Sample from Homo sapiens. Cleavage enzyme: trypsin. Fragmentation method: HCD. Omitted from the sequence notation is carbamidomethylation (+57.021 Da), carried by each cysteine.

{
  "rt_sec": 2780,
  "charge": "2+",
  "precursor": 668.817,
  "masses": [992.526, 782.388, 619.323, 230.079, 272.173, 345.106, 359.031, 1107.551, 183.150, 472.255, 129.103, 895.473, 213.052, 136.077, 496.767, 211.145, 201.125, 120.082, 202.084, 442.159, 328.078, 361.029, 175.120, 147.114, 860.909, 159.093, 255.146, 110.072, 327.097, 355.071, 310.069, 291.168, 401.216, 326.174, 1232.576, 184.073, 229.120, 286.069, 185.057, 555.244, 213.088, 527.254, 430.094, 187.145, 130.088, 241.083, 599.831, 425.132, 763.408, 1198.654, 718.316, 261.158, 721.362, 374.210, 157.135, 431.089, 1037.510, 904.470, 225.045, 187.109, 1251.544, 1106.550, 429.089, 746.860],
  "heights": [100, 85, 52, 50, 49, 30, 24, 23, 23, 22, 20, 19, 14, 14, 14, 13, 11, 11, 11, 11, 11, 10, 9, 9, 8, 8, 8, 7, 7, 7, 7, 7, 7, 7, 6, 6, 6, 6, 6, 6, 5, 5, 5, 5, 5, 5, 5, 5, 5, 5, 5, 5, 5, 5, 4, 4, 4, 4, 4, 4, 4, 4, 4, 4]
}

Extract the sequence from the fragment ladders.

Since the precursor at m/z 668.817 has charge 2+, its neutral mass is 1335.619 Da.

y ladder from the C-terminus, baseline water + proton = 19.018:
y1 175.120: +156.102 = R
y2 272.173: +97.053 = P
y3 401.216: +129.043 = E
y4 472.255: +71.039 = A
y5 619.323: +147.068 = F
y6 782.388: +163.065 = Y
y7 895.473: +113.085 = L/I
y8 992.526: +97.053 = P
y9 1107.551: +115.025 = D
MH+ minus the last y ion: 229.08 = perhaps D + N (order unknown)

b series, N-terminal end first, starting from the mass of a proton (1.007):
b2 230.079: +229.072 = perhaps D + N (order unknown)
b3 345.106: +115.027 = D
b4 442.159: +97.053 = P
b5 555.244: +113.085 = L/I

Together the steps give [229.072 Da]DPLYFAEPR, with each open stretch written as its mass. Read L as L or I.

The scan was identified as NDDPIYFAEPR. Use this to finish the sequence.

The gap of 229.072 is ND, calculated 229.070.
The peptide's calculated mass is 1335.610 Da.

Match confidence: very strong
Annotation:
m/z 120.08: imm(F)
m/z 136.08: imm(Y)
m/z 175.12: y1
m/z 183.15: internal-PI-CO
m/z 202.08: a2
m/z 211.15: internal-PI
m/z 213.05: b2-NH3
m/z 213.09: internal-DP
m/z 230.08: b2
m/z 255.15: y2-NH3
m/z 272.17: y2
m/z 326.17: internal-DPI
m/z 327.10: b3-H2O
m/z 328.08: b3-NH3
m/z 345.11: b3
m/z 374.21: internal-PIY
m/z 401.22: y3
m/z 425.13: b4-NH3
m/z 442.16: b4
m/z 472.26: y4
m/z 496.77: y8 2+
m/z 555.24: b5
m/z 619.32: y5
m/z 721.36: internal-PIYFAE
m/z 782.39: y6
m/z 895.47: y7
m/z 992.53: y8
m/z 1107.55: y9